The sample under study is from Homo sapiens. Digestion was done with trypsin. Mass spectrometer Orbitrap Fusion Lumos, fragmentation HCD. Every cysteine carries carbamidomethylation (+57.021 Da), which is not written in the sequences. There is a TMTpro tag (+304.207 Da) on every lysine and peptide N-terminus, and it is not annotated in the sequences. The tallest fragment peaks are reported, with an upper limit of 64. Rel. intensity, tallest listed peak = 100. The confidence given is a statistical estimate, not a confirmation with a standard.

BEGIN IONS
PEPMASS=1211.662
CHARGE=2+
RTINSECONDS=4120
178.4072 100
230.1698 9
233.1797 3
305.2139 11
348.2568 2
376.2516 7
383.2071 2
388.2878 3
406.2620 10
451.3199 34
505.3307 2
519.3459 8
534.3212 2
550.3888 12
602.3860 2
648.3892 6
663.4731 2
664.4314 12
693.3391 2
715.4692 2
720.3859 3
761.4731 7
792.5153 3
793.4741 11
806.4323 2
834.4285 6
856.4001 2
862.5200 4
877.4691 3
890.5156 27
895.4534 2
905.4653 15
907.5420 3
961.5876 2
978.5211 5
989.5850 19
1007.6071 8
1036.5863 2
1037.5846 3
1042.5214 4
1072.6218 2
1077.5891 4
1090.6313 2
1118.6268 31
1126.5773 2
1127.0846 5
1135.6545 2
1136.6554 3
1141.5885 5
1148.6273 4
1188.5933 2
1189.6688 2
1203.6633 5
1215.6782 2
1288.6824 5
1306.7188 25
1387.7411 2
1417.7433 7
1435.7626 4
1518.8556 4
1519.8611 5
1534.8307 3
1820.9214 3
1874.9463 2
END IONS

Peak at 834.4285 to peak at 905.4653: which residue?
The residue mass of alanine (A) is 71.0371, which matches the gap of 71.0368.

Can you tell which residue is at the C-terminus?
Residue: lysine (K).

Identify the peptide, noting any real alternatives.
AGTGENAPWVVEDELVK
Probability correct: 99%
Alternative assignments: none found

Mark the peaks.
451.32 is y1, 550.39 is y2, 663.47 is y3, 792.52 is y4, 907.54 is y5, 1036.59 is y6, 1135.65 is y7, 376.25 is b1, 534.32 is b3, 720.39 is b5, 834.43 is b6, 905.47 is b7, 1188.59 is b9, 890.52 is y5-NH3, 1118.63 is y7-NH3, 348.26 is a1, 806.43 is a6, 877.47 is a7, 383.21 is internal PWV, 305.21 is whole tag, 1136.66 is y7 iso1

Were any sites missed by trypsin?
No, none.